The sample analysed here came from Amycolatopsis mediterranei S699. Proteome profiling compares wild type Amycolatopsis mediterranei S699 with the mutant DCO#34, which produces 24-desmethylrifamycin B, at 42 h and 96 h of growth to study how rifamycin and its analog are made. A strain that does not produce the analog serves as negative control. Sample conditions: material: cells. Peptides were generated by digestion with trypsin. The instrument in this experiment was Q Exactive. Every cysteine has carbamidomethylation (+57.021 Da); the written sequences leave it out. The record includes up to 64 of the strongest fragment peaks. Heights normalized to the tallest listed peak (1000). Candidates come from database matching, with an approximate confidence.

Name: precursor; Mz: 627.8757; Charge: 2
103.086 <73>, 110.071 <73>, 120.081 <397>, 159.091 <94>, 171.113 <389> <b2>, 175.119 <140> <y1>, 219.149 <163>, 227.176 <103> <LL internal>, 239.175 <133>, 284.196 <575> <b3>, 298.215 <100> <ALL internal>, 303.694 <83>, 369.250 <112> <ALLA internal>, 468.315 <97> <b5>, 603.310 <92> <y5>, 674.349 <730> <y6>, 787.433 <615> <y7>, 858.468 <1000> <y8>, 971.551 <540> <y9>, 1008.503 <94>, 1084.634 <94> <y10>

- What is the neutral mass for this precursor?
  1253.737 Da, calculated as (m/z − 1.00728) × 2.

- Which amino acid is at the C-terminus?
  Arginine, written R.

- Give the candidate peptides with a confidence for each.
  VALLALAELADR
Reliability: 99%
Runners-up: -